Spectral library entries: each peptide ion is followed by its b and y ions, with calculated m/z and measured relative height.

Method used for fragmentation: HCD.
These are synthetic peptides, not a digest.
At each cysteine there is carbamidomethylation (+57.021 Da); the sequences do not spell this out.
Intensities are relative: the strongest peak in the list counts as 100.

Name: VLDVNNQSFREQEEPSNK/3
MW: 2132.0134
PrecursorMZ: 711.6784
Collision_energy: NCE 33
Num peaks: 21
147.1128 7 y(1)
213.1598 35 b(2)
261.1557 16 y(2)
328.1867 43 b(3)
348.1878 6 y(3)
445.2405 74 y(4)
558.7676 3 y(9)²⁺
574.2831 10 y(5)
632.3018 3 y(10)²⁺
675.8179 12 y(11)²⁺
703.3257 6 y(6)
739.8472 7 y(12)²⁺
796.8686 17 y(13)²⁺
831.3843 4 y(7)
844.8973 3 b(14)²⁺
853.8901 44 y(14)²⁺
903.4243 29 y(15)²⁺
960.9377 100 y(16)²⁺
1017.4798 21 y(17)²⁺
1116.5280 3 y(9)
1350.6284 5 y(11)

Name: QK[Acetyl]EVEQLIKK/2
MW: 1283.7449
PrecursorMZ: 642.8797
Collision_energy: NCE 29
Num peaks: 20
147.1128 45 y(1)
275.2078 92 y(2)
299.1714 32 b(2)
388.2918 27 y(3)
392.6954 2 b(6)²⁺
428.2140 14 b(3)
429.2764 8 y(7)²⁺
493.7977 9 y(8)²⁺
501.3759 22 y(4)
527.2824 6 b(4)
569.8270 11 b(9)²⁺
578.8505 19 y(9)²⁺
629.4344 28 y(5)
656.3250 7 b(5)
758.4771 67 y(6)
784.3835 7 b(6)
857.5455 53 y(7)
897.4677 9 b(7)
986.5881 100 y(8)
1010.5517 8 b(8)

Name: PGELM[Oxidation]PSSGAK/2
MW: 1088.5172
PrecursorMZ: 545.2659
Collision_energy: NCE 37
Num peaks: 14
147.1128 14 y(1)
155.0815 36 b(2)
218.1499 5 y(2)
275.1714 8 y(3)
284.1241 50 b(3)
362.2034 14 y(4)
397.2082 17 b(4)
449.2354 9 y(5)
544.2436 13 b(5)
546.2882 100 y(6)
693.3236 14 y(7)
806.4077 10 y(8)
935.4503 4 y(9)
992.4717 20 y(10)

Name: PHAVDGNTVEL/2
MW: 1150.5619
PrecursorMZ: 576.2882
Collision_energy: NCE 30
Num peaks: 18
132.1019 33 y(1)
235.1190 16 b(2)
261.1445 28 y(2)
306.1561 8 b(3)
346.1616 7 b(7)²⁺
360.2129 3 y(3)
396.6854 56 b(8)²⁺
405.2245 20 b(4)
446.2196 5 b(9)²⁺
510.7409 8 b(10)²⁺
520.2514 16 b(5)
577.2729 8 b(6)
691.3158 31 b(7)
747.3519 3 y(7)
792.3635 100 b(8)
846.4203 3 y(8)
891.4319 62 b(9)
1020.4745 25 b(10)

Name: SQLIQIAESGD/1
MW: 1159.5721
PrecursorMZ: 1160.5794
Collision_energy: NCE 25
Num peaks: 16
216.0979 16 b(2)
278.0983 4 y(3)
329.1819 59 b(3)
407.1409 3 y(4)
442.2660 48 b(4)
478.1780 9 y(5)
570.3246 70 b(5)
591.2620 25 y(6)
683.4086 100 b(6)
719.3206 46 y(7)
754.4457 52 b(7)
832.4047 10 y(8)
883.4883 50 b(8)
945.4888 5 y(9)
970.5204 33 b(9)
1027.5419 7 b(10)

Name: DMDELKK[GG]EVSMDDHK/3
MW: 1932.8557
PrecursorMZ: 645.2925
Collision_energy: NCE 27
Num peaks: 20
147.1128 21 y(1)
247.0747 30 b(2)
284.1717 19 y(2)
362.1017 15 b(3)
366.6527 7 y(6)²⁺
399.1987 9 y(3)
416.1869 7 y(7)²⁺
491.1442 9 b(4)
552.2555 10 b(8)²⁺
601.7897 12 b(9)²⁺
665.8246 18 y(10)²⁺
722.3666 35 y(11)²⁺
732.2981 55 y(6)
768.3395 8 b(12)²⁺
786.8879 45 y(12)²⁺
831.3665 25 y(7)
844.4014 100 y(13)²⁺
909.9217 9 y(14)²⁺
1103.5038 12 b(8)
1202.5470 9 y(9)

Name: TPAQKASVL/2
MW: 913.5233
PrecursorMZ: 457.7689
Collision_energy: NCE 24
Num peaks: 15
132.1019 21 y(1)
199.1077 18 b(2)
231.1703 6 y(2)
270.1448 6 b(3)
358.7187 6 y(7)²⁺
392.2216 33 b(8)²⁺
398.2034 3 b(4)
407.2451 100 y(8)²⁺
517.3344 6 y(5)
597.3355 3 b(6)
645.3930 9 y(6)
684.3675 12 b(7)
716.4301 33 y(7)
783.4359 21 b(8)
813.4828 6 y(8)

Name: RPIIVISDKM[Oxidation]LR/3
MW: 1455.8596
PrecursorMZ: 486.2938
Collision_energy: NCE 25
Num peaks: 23
175.1190 10 y(1)
282.1703 19 y(4)²⁺
288.2030 5 y(2)
290.2025 10 b(5)²⁺
339.6838 5 y(5)²⁺
346.7445 5 b(6)²⁺
367.2452 12 b(3)
383.1998 24 y(6)²⁺
390.2605 5 b(7)²⁺
435.2384 12 y(3)
439.7419 24 y(7)²⁺
480.3293 36 b(4)
489.2761 7 y(8)²⁺
563.3334 10 y(4)
579.3977 100 b(5)
650.8865 14 y(11)²⁺
678.3604 19 y(5)
692.4818 21 b(6)
765.3923 64 y(6)
779.5138 7 b(7)
878.4764 17 y(7)
894.5407 14 b(8)
977.5448 2 y(8)

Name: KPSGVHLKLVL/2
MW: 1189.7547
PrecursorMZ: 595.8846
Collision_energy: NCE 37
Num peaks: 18
132.1019 34 y(1)
226.1550 31 b(2)
231.1703 31 y(2)
303.6715 20 b(6)²⁺
313.1870 16 b(3)
360.2136 19 b(7)²⁺
424.2610 64 b(8)²⁺
469.2769 16 b(5)
472.3493 14 y(4)
480.8031 55 b(9)²⁺
530.3373 27 b(10)²⁺
531.8372 8 y(10)²⁺
606.3358 36 b(6)
719.4199 100 b(7)
722.4923 8 y(6)
847.5148 25 b(8)
960.5989 11 b(9)
1062.6670 16 y(10)

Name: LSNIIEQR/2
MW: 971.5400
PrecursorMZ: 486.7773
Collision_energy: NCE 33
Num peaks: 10
175.1190 26 y(1)
201.1234 16 b(2)
303.1775 36 y(2)
315.1663 23 b(3)
428.2504 8 b(4)
432.2201 37 y(3)
545.3042 100 y(4)
658.3882 34 y(5)
772.4312 57 y(6)
859.4632 57 y(7)

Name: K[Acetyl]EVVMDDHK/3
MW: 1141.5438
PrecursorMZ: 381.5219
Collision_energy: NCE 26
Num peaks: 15
142.5895 5 y(2)²⁺
147.1128 6 y(1)
200.1030 14 y(3)²⁺
257.6164 5 y(4)²⁺
284.1717 36 y(2)
300.1554 49 b(2)
323.1367 11 y(5)²⁺
372.6709 4 y(6)²⁺
399.2238 100 b(3)
422.2051 4 y(7)²⁺
498.2922 33 b(4)
514.2256 67 y(4)
629.3327 2 b(5)
645.2661 60 y(5)
744.3345 13 y(6)

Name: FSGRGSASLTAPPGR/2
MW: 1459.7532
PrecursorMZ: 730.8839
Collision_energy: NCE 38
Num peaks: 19
175.1190 71 y(1)
232.1404 8 y(2)
235.1077 14 b(2)
329.1932 18 y(3)
426.2459 100 y(4)
448.2303 20 b(4)
497.2831 33 y(5)
598.3307 20 y(6)
613.8336 11 y(13)²⁺
657.3497 9 y(14)²⁺
663.3209 8 b(7)
798.4468 34 y(8)
863.4370 8 b(9)
869.4839 21 y(9)
956.5160 14 y(10)
964.4847 31 b(10)
1013.5374 67 y(11)
1035.5217 57 b(11)
1286.6488 14 b(14)

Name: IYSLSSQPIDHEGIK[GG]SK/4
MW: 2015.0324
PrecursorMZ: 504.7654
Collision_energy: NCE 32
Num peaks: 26
147.1128 6 y(1)
216.1343 3 y(5)³⁺
234.1448 11 y(2)
277.1547 13 b(2)
364.1867 14 b(3)
413.2227 12 y(10)³⁺
456.7485 10 y(7)²⁺
476.2827 14 y(3)
477.2708 6 b(4)
514.2620 17 y(8)²⁺
564.3028 5 b(5)
570.8040 13 y(9)²⁺
589.3668 3 y(4)
619.3304 100 y(10)²⁺
646.3882 17 y(5)
651.3348 2 b(6)
714.3437 1 b(13)²⁺
726.8757 2 y(12)²⁺
770.3917 8 y(13)²⁺
770.8857 5 b(14)²⁺
775.4308 14 y(6)
779.3934 3 b(7)
912.4897 12 y(7)
1027.5167 15 y(8)
1140.6007 2 y(9)
1237.6536 3 y(10)